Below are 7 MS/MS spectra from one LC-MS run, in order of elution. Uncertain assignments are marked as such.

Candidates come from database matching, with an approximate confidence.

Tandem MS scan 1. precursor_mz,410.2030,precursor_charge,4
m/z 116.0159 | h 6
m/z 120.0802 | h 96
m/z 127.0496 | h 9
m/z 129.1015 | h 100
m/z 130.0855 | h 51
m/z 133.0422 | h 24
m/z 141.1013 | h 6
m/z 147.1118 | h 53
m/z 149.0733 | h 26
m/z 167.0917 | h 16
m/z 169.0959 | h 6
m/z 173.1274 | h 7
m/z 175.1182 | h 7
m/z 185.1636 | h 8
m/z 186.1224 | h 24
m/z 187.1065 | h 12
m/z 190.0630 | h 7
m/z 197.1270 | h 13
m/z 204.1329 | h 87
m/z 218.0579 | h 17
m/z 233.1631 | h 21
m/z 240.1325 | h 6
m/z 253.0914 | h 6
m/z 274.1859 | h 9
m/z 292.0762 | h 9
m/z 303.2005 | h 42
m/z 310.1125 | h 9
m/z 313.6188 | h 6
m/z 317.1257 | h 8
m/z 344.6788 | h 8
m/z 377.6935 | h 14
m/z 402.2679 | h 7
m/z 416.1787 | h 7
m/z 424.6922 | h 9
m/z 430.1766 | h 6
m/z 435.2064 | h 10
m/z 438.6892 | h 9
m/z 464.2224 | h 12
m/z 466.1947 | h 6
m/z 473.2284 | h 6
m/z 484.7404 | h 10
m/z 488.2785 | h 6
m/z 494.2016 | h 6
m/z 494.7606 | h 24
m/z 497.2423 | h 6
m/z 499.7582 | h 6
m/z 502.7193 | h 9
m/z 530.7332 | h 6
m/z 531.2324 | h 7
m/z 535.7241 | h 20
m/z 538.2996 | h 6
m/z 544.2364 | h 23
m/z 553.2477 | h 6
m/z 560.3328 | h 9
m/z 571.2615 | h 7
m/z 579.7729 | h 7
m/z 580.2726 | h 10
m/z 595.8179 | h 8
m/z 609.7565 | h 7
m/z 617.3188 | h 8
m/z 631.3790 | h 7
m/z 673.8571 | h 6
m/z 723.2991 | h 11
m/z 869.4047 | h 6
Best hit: MC[+57.0215]GVDHIH[+57.0215]AGTVVGK
Estimated confidence: 40%
Alternative assignments: MC[+57.0215]GVDH[+57.0215]IHAGTVVGK (30%); something else (30%)
Annotated peaks under the best match: 147.11 (y1); 204.13 (y2); 303.20 (y3); 402.27 (y4); 560.33 (y6); 631.38 (y7); 538.30 (y10^2); 595.82 (y11^2); 673.86 (y13^2); 292.08 (b2); 129.10 (y1-H2O); 130.09 (y1-NH3); 186.12 (y2-H2O); 187.11 (y2-NH3); 609.76 (b11-H2O^2); 317.13 (internal C[+57.0215]GV); 133.04 (C(cam) immonium)

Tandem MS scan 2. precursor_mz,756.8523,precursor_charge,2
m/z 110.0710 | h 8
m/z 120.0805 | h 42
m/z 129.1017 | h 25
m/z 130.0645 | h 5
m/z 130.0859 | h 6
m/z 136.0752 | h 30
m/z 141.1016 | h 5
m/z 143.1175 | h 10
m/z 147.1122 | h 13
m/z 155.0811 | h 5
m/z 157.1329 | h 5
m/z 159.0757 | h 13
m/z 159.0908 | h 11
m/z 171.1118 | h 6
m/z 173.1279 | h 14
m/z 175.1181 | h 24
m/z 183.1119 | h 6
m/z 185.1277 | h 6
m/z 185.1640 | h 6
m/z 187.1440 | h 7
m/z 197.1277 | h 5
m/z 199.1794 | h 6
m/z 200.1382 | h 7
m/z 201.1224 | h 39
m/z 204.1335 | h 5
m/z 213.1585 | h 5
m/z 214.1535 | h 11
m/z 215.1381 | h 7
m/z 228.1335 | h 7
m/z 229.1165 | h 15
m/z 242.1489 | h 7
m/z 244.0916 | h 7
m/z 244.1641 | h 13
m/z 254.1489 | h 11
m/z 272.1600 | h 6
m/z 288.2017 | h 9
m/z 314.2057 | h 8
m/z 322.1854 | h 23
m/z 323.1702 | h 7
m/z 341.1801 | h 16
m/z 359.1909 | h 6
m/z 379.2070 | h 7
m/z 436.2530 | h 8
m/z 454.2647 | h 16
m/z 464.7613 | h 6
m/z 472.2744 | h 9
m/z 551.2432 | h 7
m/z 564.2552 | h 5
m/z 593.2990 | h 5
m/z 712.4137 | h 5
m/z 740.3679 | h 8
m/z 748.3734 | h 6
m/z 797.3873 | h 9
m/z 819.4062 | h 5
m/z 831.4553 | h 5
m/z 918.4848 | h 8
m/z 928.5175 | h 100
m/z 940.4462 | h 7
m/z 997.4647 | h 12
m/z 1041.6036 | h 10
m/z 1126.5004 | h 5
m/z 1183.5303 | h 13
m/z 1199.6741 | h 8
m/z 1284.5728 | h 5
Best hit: DLTGE[+57.0215]AEFVGDFR
Estimated confidence: 45%
Alternative assignments: DLTGEAE[+57.0215]FVGDFR (20%); something else (35%)
Annotated peaks under the best match: 175.12 (y1); 322.19 (y2); 593.30 (y5); 740.37 (y6); 940.45 (y8); 1126.50 (y9); 1183.53 (y10); 1284.57 (y11); 229.12 (b2); 201.12 (a2); 254.15 (internal LTG-H2O); 272.16 (internal LTG); 120.08 (F immonium)

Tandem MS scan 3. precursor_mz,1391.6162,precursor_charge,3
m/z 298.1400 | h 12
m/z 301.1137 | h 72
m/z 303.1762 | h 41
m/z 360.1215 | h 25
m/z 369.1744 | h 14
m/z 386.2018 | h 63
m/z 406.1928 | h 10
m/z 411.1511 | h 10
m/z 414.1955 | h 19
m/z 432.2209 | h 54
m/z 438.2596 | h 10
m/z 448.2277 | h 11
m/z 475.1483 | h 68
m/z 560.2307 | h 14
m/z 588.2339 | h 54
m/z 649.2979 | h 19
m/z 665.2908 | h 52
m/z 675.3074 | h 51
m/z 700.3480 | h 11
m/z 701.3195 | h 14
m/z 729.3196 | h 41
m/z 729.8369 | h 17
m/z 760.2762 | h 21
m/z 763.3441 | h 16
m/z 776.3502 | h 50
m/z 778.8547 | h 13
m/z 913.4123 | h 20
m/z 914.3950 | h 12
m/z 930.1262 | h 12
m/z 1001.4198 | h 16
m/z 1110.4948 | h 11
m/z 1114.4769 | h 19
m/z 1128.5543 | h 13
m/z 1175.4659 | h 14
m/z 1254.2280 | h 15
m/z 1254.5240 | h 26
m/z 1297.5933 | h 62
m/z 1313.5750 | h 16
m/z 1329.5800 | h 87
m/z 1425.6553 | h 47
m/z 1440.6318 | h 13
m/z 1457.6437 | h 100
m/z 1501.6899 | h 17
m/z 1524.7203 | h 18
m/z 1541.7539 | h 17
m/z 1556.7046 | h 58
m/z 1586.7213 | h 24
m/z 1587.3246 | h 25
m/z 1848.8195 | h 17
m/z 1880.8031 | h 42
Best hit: AGGDLPM[+15.9949]DDIGDATNEEVEGLDC[+57.0215]LIVGAPTW[+31.9898]HTGADEQR
Estimated confidence: 35%
Alternative assignments: something else (65%)
Annotated peaks: 303.18 (y2); 432.22 (y3); 675.31 (y6); 776.35 (y7); 913.41 (y8); 1329.58 (y11); 665.29 (y11^2); 1457.64 (y13); 729.32 (y13^2); 1556.70 (y14); 778.85 (y14^2); 1586.72 (y29^2); 301.11 (b4); 414.20 (b5); 1001.42 (b10); 1440.63 (y13-NH3); 386.20 (a5); 360.12 (internal PM[+15.9949]D); 475.15 (internal PM[+15.9949]DD); 588.23 (internal PM[+15.9949]DDI)

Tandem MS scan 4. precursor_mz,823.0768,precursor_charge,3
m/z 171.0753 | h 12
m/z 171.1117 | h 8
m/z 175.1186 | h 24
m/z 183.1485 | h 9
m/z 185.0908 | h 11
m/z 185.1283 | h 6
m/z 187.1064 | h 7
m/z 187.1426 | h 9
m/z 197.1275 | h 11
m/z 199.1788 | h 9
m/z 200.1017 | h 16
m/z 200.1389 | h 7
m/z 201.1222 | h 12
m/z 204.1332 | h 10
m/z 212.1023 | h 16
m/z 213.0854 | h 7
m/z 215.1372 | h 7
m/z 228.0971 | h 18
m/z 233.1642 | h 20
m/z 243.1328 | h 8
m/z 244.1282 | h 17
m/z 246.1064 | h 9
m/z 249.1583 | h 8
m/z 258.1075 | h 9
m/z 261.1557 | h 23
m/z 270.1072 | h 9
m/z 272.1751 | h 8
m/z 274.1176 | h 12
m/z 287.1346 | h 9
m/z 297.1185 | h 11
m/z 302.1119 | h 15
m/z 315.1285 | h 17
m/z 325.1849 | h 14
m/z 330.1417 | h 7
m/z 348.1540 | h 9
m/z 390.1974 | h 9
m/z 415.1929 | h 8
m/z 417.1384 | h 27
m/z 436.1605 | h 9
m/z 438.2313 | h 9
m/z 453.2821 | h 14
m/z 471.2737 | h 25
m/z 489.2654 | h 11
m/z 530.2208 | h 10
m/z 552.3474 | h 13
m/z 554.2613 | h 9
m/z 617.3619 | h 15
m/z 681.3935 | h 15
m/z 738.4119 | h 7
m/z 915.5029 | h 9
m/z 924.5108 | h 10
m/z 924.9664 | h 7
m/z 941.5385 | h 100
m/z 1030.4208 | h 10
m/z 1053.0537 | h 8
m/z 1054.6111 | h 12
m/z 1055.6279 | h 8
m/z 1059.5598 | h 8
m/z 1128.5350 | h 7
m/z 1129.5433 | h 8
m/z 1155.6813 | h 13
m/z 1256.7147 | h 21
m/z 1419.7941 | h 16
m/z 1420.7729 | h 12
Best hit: SGTSWDDWLYTTLPNLKVEGK[+57.0215]
Estimated confidence: 60%
Alternative assignments: SGTSWDDWLYTTLPNLKVE[+57.0215]GK (15%); something else (25%)
Annotated peaks under the best match: 204.13 (y1); 261.16 (y2); 390.20 (y3); 489.27 (y4); 617.36 (y5); 941.54 (y8); 471.27 (y8^2); 1054.61 (y9); 1155.68 (y10); 1256.71 (y11); 1419.79 (y12); 246.11 (b3); 187.11 (y1-NH3); 244.13 (y2-NH3); 924.51 (y8-NH3); 228.10 (b3-H2O); 315.13 (b4-H2O); 1030.42 (b9-H2O); 187.14 (internal TL-CO); 197.13 (internal TL-H2O); 212.10 (internal PN); 215.14 (internal TL); 274.12 (internal SW); 302.11 (internal WD); 325.18 (internal LPN); 417.14 (internal WDD); 453.28 (internal PNLK); 530.22 (internal DDWL); 552.35 (internal PNLKV); 681.39 (internal PNLKVE)

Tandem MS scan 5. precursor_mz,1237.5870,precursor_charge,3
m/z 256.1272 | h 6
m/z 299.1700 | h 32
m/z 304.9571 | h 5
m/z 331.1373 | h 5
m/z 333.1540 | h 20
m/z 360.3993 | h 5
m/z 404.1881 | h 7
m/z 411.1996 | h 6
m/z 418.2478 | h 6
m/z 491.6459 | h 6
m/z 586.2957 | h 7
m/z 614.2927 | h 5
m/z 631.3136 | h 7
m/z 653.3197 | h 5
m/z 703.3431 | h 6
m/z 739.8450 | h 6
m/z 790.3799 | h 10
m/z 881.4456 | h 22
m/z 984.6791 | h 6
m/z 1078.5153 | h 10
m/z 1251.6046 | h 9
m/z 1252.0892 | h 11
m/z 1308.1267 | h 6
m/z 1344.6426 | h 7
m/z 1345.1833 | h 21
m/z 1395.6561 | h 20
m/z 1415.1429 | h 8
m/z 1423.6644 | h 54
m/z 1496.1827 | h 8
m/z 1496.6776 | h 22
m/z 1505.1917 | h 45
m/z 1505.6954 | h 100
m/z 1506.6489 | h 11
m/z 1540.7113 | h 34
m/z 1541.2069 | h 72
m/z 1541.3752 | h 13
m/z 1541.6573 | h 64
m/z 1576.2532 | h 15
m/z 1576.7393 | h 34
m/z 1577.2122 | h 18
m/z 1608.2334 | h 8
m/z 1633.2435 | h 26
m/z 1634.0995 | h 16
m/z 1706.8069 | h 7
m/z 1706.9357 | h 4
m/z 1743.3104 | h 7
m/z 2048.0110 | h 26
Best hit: INAFNAAYGTE[+57.0215]SC[+57.0215]VMSFIVNRPSNEPGFYLER
Estimated confidence: 35%
Alternative assignments: something else (65%)
Annotated peaks: 881.45 (y7); 1078.52 (y18^2); 1251.60 (y21^2); 1344.64 (y22^2); 1423.66 (y24^2); 1505.19 (y25^2); 1540.71 (y26^2); 1576.25 (y27^2); 1633.24 (y28^2); 1706.81 (y29^2); 299.17 (b3); 631.31 (b6); 1415.14 (y24-NH3^2); 1496.18 (y25-H2O^2); 1496.68 (y25-NH3^2); 614.29 (b6-NH3); 333.15 (internal NAF); 1505.70 (y25^2 iso1); 1541.21 (y26^2 iso1)

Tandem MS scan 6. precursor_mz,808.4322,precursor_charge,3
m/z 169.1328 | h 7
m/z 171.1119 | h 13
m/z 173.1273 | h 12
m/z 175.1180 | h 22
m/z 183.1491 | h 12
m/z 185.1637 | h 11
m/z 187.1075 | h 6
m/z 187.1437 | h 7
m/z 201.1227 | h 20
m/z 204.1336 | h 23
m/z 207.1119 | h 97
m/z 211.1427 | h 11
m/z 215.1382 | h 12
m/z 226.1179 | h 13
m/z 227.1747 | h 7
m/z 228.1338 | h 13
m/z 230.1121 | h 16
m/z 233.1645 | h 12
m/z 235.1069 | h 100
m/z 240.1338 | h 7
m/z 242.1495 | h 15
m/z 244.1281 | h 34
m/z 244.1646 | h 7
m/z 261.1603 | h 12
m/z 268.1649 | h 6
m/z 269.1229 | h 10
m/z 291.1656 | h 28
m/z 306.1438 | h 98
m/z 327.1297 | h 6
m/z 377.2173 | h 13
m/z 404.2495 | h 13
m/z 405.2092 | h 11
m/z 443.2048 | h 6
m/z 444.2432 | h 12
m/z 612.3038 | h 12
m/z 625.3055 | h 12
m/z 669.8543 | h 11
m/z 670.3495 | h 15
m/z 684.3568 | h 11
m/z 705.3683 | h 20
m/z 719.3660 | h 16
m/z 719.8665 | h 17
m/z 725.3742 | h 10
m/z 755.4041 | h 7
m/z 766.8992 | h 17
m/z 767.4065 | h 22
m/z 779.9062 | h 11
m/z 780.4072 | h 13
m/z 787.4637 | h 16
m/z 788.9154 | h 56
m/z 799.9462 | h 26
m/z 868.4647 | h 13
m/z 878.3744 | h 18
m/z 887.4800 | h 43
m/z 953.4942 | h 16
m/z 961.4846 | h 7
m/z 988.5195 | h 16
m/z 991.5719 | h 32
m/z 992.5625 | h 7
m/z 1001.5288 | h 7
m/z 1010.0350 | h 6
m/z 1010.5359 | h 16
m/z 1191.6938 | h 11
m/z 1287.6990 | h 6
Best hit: SFAVLTLDPALTVAVPEGTVISGK, carrying a calcium ion in place of two protons (+37.947 Da) at an undetermined site
Estimated confidence: 40%
Alternative assignments: something else (60%)
Annotated peaks: 204.13 (y2); 291.17 (y3); 404.25 (y4); 887.48 (y9); 444.24 (y9^2); 953.49 (y19^2); 1010.04 (y20^2); 235.11 (b2); 306.14 (b3); 405.21 (b4); 187.11 (y2-NH3); 1001.53 (y20-NH3^2); 207.11 (a2); 377.22 (a4); 268.16 (internal AVP)

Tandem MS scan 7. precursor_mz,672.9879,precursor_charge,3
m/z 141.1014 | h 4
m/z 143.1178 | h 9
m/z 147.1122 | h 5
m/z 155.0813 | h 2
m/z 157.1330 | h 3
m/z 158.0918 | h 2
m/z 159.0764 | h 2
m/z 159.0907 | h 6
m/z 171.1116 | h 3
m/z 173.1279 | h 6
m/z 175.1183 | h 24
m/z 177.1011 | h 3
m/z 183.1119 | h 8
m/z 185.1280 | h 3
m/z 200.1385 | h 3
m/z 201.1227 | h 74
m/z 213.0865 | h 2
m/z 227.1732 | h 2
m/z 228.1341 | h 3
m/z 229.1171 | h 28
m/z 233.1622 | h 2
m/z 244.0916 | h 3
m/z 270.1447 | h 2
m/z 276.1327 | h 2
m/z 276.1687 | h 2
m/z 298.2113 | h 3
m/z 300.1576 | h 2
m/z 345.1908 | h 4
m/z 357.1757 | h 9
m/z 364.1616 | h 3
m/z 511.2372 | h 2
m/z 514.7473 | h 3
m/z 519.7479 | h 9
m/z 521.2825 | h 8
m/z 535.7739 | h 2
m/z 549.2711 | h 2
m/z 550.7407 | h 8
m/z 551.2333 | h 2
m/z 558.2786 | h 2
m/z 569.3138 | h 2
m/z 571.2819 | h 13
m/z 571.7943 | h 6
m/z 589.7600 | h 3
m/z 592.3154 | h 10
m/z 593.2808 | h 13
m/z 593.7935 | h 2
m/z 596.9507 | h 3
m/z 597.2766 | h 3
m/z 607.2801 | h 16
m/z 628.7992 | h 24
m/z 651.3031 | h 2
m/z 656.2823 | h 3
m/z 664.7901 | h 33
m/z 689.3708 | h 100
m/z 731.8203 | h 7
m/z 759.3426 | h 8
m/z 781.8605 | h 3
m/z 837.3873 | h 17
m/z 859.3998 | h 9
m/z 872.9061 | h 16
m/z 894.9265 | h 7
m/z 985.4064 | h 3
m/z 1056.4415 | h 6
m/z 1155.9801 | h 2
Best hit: DLAGVVAPTGFFDPAGFAAR with a calcium ion in place of two protons (+37.947 Da); the site is not settled
Estimated confidence: 40%
Alternative assignments: something else (60%)
Annotated peaks: 175.12 (y1); 521.28 (y5); 592.32 (y6); 689.37 (y7); 345.19 (y7^2); 731.82 (y14^2); 859.40 (y17^2); 894.93 (y18^2); 596.95 (y18^3); 229.12 (b2); 300.16 (b3); 357.18 (b4); 158.09 (y1-NH3); 201.12 (a2); 143.12 (internal VA-CO); 157.13 (internal LA-CO); 159.08 (internal TG); 171.11 (internal VA); 185.13 (internal LA); 228.13 (internal AGV); 270.14 (internal APT); 276.13 (internal AGF)

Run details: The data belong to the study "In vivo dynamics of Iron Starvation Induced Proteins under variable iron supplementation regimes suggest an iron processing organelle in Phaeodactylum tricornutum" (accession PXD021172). Biological source: Phaeodactylum tricornutum. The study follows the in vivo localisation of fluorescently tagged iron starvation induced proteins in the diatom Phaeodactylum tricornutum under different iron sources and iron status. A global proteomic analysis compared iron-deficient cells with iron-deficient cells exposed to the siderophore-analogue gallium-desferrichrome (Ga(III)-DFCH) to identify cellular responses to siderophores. Cells grown in Mf medium, then 3 days iron-deficient ± 1 µM Ga(III)-DFCH; sonication with digitonin, acetone precipitation, trypsin digestion, ZipTip desalting; nanoLC C18 50 cm, 2 h gradient, Q Exactive Plus, HCD Top20 DDA. Sample conditions: material: cells. Digestion: trypsin. Analysis was carried out on Q Exactive Plus.